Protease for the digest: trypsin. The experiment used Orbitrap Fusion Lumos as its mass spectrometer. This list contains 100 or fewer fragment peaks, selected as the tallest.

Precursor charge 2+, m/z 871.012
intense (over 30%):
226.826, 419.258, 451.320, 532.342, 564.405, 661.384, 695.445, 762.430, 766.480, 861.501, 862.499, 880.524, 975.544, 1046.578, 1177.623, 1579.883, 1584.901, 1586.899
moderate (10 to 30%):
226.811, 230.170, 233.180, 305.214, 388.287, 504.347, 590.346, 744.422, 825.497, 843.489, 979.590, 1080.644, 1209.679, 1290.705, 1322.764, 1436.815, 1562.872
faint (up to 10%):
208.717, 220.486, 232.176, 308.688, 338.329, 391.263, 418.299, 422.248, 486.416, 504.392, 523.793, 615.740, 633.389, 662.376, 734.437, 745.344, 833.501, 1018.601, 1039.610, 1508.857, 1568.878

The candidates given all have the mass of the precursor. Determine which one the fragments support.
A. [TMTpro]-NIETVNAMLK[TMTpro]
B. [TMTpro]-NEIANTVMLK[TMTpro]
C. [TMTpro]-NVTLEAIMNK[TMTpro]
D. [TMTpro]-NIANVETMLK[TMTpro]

A, which is [TMTpro]-NIETVNAMLK[TMTpro]. Per candidate, the matched b and y ions number 18 for A, 10 for B, 6 for C and 10 for D.

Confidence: secure
Fragment annotation: 305.214 (whole tag), 391.263 (a1), 419.258 (b1), 451.320 (y1), 504.347 (a2), 532.342 (b2), 564.405 (y2), 633.389 (a3), 661.384 (b3), 695.445 (y3), 734.437 (a4), 744.422 (b4-H2O), 762.430 (b4), 766.480 (y4), 833.501 (a5), 843.489 (b5-H2O), 861.501 (b5), 862.499 (precursor-NH3²⁺), 880.524 (y5), 975.544 (b6), 979.590 (y6), 1046.578 (b7), 1080.644 (y7), 1177.623 (b8), 1209.679 (y8), 1290.705 (b9), 1322.764 (y9)